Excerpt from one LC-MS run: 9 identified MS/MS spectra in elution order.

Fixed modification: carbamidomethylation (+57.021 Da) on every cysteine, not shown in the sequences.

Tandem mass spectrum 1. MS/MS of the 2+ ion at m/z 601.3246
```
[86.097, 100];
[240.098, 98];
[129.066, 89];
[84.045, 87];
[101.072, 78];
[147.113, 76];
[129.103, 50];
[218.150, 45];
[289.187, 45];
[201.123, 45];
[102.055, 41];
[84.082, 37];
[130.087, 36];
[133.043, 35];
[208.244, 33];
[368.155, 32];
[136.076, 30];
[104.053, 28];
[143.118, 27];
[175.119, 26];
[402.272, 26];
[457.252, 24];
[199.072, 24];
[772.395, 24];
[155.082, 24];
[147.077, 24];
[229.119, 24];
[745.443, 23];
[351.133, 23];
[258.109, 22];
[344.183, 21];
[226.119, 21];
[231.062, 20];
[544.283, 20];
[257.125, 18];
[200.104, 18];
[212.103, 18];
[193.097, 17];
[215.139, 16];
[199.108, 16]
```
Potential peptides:
1) EQQATELLAAK	confident, 99%
Modifications: none
Calculated mass: 1200.6350 Da
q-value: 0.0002
Species: Felis catus
Precursor neutral mass: 1200.635 Da
Residues whose order the peaks leave open: E1-Q2, Q3-A4, T5-L7
Peak assignments: y1 (147.113) | y2 (218.150) | y3 (289.187) | y4 (402.272) | y7 (745.443) | b2 (258.109) | y1-H2O (129.103) | y1-NH3 (130.087) | y2-NH3 (201.123) | b2-H2O (240.098) | b3-H2O (368.155) | a1 (102.055) | int QA (200.104) | int QQ (257.125) | int TEL (344.183) | imm. E-H2O (84.045) | imm. K-NH3 (84.082) | imm. L/I (86.097) | imm. Q (101.072)

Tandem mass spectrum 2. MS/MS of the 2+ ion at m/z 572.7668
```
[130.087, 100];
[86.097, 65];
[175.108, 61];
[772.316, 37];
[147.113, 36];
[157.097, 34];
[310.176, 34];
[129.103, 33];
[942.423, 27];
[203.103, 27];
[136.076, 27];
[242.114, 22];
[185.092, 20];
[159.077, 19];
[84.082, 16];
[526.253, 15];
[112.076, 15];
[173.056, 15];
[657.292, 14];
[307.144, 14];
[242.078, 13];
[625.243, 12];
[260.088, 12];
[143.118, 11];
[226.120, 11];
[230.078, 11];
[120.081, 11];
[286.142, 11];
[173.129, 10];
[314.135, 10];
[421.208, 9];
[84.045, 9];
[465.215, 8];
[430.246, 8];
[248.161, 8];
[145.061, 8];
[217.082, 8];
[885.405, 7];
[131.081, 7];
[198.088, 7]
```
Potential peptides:
1) TTGLDMSEYK	confident, 99%
Modifications: none
Calculated mass: 1143.5118 Da
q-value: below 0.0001
Species: Felis catus
Precursor neutral mass: 1143.519 Da
Residues whose order the peaks leave open: S7-E8
Peak assignments: y1 (147.113) | y2 (310.176) | y4 (526.253) | y5 (657.292) | y6 (772.316) | y7 (885.405) | y8 (942.423) | b2 (203.103) | y1-H2O (129.103) | y1-NH3 (130.087) | y3-H2O (421.208) | b2-H2O (185.092) | b3-H2O (242.114) | a2 (175.108) | int TG-CO (131.081) | int TG (159.077) | int SE (217.082) | int GLD (286.142) | imm. E-H2O (84.045) | imm. K-NH3 (84.082) | imm. L/I (86.097) | imm. Y (136.076)

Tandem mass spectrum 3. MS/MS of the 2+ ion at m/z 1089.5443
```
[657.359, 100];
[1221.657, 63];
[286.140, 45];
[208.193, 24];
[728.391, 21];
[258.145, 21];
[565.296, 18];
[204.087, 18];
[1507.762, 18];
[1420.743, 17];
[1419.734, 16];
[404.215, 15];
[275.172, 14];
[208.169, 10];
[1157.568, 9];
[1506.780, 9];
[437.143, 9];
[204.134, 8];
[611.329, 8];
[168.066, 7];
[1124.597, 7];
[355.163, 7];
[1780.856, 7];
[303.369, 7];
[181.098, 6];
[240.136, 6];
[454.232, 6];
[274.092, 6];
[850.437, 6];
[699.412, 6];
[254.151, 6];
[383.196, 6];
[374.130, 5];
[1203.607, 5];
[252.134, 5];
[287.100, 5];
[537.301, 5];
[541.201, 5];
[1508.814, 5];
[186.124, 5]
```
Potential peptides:
1) GQGGGDSISPTPPEGLAPGVEAGK	fairly confident, 90%
Modifications: none
Calculated mass: 2177.0600 Da
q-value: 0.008
Species: Felis catus
Precursor neutral mass: 2177.074 Da
Residues whose order the peaks leave open: G1-I8, S9-T11, P13-L16, P18-V20, G23-K24
Peak assignments: y2 (204.134) | y3 (275.172) | y4 (404.215) | y7 (657.359) | y8 (728.391) | y12 (1124.597) | y13 (1221.657) | y13(2+) (611.329) | y16 (1506.780) | y2-H2O (186.124) | y3-NH3 (258.145) | b7-H2O (541.201) | int PGV (254.151) | int SPT (286.140) | int GGGD (287.100) | int SPTP (383.196) | int PGVEA (454.232) | int PPEGLA (565.296)

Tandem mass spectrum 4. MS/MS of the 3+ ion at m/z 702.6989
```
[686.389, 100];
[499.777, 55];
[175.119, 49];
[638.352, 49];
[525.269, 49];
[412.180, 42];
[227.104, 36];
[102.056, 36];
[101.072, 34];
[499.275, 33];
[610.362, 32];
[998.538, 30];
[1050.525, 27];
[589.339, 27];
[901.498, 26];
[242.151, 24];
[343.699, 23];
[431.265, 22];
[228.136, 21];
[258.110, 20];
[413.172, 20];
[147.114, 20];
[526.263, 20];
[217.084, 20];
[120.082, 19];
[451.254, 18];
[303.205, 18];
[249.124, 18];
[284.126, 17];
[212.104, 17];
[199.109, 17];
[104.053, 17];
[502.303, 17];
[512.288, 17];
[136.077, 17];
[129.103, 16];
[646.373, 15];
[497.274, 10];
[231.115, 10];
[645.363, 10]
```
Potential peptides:
1) LPEGQIPEGELQEPSAGAGVK	fairly confident, 90%
Modifications: none
Calculated mass: 2105.0641 Da
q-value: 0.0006
Species: Felis catus
Precursor neutral mass: 2105.075 Da
Residues whose order the peaks leave open: L1-Q5, P7-E10, L11-E13, G17-A18, G19-V20
Peak assignments: y1 (147.114) | y3 (303.205) | y5 (431.265) | y6 (502.303) | y7 (589.339) | y8 (686.389) | y8(2+) (343.699) | b5 (525.269) | b6 (638.352) | b10 (1050.525) | y1-H2O (129.103) | a5 (497.274) | a6 (610.362) | int AGV (228.136) | int PEG (284.126) | int PEGE (413.172) | imm. Q (101.072) | imm. E (102.056)

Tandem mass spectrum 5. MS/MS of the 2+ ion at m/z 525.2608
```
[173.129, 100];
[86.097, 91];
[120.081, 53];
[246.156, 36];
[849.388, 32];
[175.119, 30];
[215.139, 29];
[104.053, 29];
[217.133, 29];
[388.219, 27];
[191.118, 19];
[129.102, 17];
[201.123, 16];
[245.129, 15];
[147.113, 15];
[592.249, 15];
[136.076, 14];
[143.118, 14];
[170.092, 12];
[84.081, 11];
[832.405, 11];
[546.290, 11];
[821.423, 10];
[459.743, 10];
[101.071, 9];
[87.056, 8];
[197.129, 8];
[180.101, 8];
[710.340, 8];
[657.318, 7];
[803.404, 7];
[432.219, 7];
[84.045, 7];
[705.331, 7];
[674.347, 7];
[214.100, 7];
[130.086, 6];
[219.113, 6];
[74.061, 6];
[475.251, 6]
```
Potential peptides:
1) MPFQASPGSK	confident, 99%
Modifications: none
Calculated mass: 1048.5012 Da
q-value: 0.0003
Species: Felis catus
Precursor neutral mass: 1048.507 Da
Residues whose order the peaks leave open: P7-S9
Peak assignments: y1 (147.113) | y4 (388.219) | y5 (475.251) | y6 (546.290) | y7 (674.347) | y8 (821.423) | y9(2+) (459.743) | y1-H2O (129.102) | y1-NH3 (130.086) | y7-NH3 (657.318) | y8-H2O (803.404) | imm. Q-NH3 (84.045) | imm. K-NH3 (84.081) | imm. Q (101.071) | imm. M (104.053) | imm. F (120.081)

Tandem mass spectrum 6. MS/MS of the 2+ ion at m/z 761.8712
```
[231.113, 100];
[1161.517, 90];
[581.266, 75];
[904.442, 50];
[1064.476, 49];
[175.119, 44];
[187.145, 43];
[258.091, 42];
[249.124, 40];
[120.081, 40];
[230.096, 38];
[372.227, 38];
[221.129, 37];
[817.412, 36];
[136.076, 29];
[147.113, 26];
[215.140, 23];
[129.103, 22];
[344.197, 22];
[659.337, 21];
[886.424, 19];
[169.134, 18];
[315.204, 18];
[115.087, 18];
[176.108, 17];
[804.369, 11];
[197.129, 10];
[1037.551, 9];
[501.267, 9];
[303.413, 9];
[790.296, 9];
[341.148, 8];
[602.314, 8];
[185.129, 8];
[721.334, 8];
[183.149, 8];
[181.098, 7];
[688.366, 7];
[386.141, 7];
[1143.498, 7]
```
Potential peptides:
1) FTLPCSGTGTEGPAK	confident, 99%
Modifications: only the fixed ones
Calculated mass: 1521.7133 Da
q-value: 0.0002
Species: Felis catus
Precursor neutral mass: 1521.728 Da
Residues whose order the peaks leave open: F1-T2, G7-T8, P13-A14
Peak assignments: y1 (147.113) | y3 (315.204) | y4 (372.227) | y5 (501.267) | y6 (602.314) | y7 (659.337) | y9 (817.412) | y10 (904.442) | y11 (1064.476) | y12 (1161.517) | y12(2+) (581.266) | b2 (249.124) | y1-H2O (129.103) | y10-H2O (886.424) | y12-H2O (1143.498) | b2-H2O (231.113) | b3-H2O (344.197) | a2 (221.129) | int TL-CO (187.145) | int TL-H2O (197.129) | int TL (215.140) | int PC-CO (230.096) | int PC (258.091) | imm. F (120.081)

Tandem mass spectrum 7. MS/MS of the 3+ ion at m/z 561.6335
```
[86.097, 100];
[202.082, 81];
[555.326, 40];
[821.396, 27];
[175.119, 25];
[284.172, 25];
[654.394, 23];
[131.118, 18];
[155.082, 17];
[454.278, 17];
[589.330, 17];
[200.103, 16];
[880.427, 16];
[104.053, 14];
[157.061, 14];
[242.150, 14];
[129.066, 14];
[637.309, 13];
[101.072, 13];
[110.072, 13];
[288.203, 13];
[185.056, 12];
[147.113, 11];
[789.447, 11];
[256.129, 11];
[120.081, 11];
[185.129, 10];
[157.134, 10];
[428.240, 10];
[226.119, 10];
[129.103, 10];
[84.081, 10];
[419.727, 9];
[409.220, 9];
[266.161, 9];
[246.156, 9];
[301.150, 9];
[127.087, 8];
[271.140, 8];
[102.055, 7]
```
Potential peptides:
1) GAAAMIPGPQTVATEIR	fairly confident, 90%
Modifications: none
Calculated mass: 1681.8821 Da
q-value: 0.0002
Species: Felis catus
Precursor neutral mass: 1681.879 Da
Residues whose order the peaks leave open: G1-A2, M5-Q10, T11-V12, A13-E15
Peak assignments: y1 (175.119) | y2 (288.203) | y5 (589.330) | y7 (789.447) | b2 (129.066) | b3 (200.103) | b4 (271.140) | a2 (101.072) | imm. L/I (86.097) | imm. E (102.055) | imm. M (104.053)

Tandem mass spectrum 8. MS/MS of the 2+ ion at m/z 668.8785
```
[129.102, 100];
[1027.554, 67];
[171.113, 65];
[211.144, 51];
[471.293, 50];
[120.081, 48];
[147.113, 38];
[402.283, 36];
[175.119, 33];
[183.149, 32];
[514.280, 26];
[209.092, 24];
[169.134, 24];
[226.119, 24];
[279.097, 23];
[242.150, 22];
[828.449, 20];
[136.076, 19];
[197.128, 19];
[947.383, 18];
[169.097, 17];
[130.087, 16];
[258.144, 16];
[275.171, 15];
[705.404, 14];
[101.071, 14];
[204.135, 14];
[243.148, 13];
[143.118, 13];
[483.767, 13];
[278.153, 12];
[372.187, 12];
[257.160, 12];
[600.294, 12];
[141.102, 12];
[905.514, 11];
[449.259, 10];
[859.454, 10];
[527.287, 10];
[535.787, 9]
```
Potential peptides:
1) LPVPALQQSLDR	fairly confident, 90%
Modifications: none
Calculated mass: 1335.7510 Da
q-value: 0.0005
Species: Felis catus
Precursor neutral mass: 1335.742 Da
Residues whose order the peaks leave open: L1-P2, P4-D11
Peak assignments: y1 (175.119) | y9 (1027.554) | y9(2+) (514.280) | b2 (211.144) | a2 (183.149) | imm. Q (101.071)

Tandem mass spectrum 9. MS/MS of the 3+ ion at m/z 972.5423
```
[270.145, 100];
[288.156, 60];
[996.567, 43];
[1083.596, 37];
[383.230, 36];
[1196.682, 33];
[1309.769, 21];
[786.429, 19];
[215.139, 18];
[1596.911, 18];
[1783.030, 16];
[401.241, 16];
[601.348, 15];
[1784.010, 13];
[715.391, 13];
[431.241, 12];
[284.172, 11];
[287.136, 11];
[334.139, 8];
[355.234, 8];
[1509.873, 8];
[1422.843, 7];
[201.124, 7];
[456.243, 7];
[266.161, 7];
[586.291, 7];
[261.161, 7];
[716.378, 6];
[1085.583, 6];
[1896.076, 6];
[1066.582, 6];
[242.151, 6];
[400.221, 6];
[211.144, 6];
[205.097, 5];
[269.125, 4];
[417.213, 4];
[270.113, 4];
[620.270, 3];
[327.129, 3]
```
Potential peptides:
1) SVTIFGESAGAISVSSLILSPIANGLFHK	confident, 99%
Modifications: none
Calculated mass: 2914.5804 Da
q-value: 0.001
Precursor neutral mass: 2914.605 Da
Residues whose order the peaks leave open: S1-T3, F5-I12, S13-V14, P21-I22, G25-L26, H28-K29
Peak assignments: y2 (284.172) | y3 (431.241) | y5 (601.348) | y6 (715.391) | y7 (786.429) | y9 (996.567) | y10 (1083.596) | y11 (1196.682) | y12 (1309.769) | y13 (1422.843) | y14 (1509.873) | y15 (1596.911) | y17 (1783.030) | b3 (288.156) | b4 (401.241) | y2-H2O (266.161) | y10-NH3 (1066.582) | b3-H2O (270.145) | b4-H2O (383.230) | int VT (201.124) | int FG (205.097) | int PI (211.144) | int TI (215.139) | int GAI (242.151) | int IF (261.161) | int SAGA (287.136) | int FGE (334.139)

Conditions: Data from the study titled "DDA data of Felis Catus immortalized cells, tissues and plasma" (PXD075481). The sample analysed here came from Felis catus. Sample conditions: material: brain tissue; health: healthy. Proteins were digested with trypsin. How were the spectra acquired? On Q Exactive HF, using HCD.